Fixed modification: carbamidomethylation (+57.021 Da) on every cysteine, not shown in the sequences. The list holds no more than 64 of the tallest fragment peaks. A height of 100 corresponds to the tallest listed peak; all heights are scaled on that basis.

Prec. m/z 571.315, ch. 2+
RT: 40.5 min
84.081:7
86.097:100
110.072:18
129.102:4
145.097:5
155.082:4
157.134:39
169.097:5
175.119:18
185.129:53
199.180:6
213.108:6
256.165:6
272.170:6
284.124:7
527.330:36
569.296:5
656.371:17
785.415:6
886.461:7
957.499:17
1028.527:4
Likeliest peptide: LAATEEPALAR (confidence 99%)
Mods: none | Chemical formula: C49H84N14O17 | Theoretical neutral mass: 1140.6139 Da | Explained intensity: 82% | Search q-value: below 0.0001 | Neutral mass: 1140.615 Da | Stretches of unproven order: P7-A10
Peaks accounted for: y1 175.12; y5 527.33; y6 656.37; y7 785.42; y8 886.46; y9 957.50; y10 1028.53; b2 185.13; b3 256.17; a2 157.13; internal PA 169.10; imm. L/I 86.10

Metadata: The sample was prepared from Microbacterium sp. LEw-1055. The digestion used trypsin. Mass spectrometer: Q Exactive HF.